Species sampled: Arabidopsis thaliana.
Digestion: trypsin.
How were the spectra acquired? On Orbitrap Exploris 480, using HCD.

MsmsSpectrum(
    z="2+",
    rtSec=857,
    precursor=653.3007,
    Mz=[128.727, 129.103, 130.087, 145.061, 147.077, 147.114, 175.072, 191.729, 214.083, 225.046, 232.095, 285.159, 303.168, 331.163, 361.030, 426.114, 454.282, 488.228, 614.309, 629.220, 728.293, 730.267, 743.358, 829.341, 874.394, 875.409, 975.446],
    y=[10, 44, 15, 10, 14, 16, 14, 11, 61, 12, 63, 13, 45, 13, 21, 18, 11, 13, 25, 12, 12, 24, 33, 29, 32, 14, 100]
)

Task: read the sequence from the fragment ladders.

The precursor, m/z 653.3007 with charge state 2+, has neutral mass 1304.587 Da.

Series: y; read from: C-terminus; start: water plus a proton (19.018):
y1 147.114: +128.096 = K
y? 454.282: +307.168 = a gap (residues unknown)
y? 614.309: +160.027 = C(+57.02)
y? 743.358: +129.049 = E
y? 874.394: +131.036 = M
y? 975.446: +101.052 = T
Delta mass, final y ion to intact peptide (MH+): 330.15 = a gap (residues unknown)

Reading from the N-terminal end, the b series starts at a proton (1.007):
b2 175.072: +174.065 = perhaps S + S
b3 232.095: +57.023 = G
b4 331.163: +99.068 = V

These steps get as far as {174.065}GVTMEC[+57.0215]{307.168}K, leaving the gaps open.

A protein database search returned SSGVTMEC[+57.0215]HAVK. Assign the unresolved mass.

Gap 174.065 -> SS (174.064)
Gap 307.168 -> HAV (307.164)
Calculated mass 1304.585 Da; observed 1304.587 Da.

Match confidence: almost certain
Annotation: 147.114 is y1, 454.282 is y4, 614.309 is y5, 743.358 is y6, 874.394 is y7, 975.446 is y8, 488.228 is y8 2+, 175.072 is b2, 232.095 is b3, 331.163 is b4, 129.103 is y1-H2O, 130.087 is y1-NH3, 214.083 is b3-H2O, 147.077 is a2, 303.168 is a4, 145.061 is int(SG)